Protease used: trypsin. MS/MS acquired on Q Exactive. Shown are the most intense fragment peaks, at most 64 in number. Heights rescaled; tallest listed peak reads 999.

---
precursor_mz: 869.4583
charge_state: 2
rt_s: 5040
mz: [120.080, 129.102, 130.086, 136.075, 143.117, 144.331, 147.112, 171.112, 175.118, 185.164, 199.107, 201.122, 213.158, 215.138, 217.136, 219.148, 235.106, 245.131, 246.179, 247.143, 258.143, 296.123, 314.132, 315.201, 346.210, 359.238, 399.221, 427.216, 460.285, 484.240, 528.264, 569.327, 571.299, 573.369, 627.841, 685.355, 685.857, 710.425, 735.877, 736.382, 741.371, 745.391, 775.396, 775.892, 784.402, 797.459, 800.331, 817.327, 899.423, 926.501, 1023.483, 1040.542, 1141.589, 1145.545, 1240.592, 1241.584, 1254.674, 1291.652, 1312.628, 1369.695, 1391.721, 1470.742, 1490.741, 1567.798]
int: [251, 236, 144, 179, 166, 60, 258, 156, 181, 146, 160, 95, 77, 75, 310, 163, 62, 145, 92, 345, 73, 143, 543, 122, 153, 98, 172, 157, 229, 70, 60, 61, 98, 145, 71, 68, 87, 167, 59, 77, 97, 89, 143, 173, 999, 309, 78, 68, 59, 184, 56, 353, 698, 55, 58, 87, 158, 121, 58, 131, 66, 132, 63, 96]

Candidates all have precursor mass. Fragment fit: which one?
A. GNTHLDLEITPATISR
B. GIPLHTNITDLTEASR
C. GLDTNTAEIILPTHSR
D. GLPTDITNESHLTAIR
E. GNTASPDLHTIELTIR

Choice D (GLPTDITNESHLTAIR).

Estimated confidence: 99%
Fragment assignments:
mz,ion
784.40,y14++
1141.59,y10+
314.13,int(PTD)
1040.54,y9+
797.46,y7+
460.29,y4+
926.50,y8+
175.12,y1+
775.89,y14-NH3++
710.43,y6+
143.12,a2+
199.11,int(PT)
1254.67,y11+
427.22,int(LPTD)
171.11,b2+
573.37,y5+
296.12,int(PTD-H2O)
775.40,y14-H2O++
1470.74,y13+
1369.70,y12+
571.30,y10++
359.24,y3+
1567.80,y14+
685.86,y12++ M+1
736.38,y13++ M+1
215.14,int(IT)
627.84,y11++
484.24,b5+
685.36,y12++
528.26,int(PTDIT)
735.88,y13++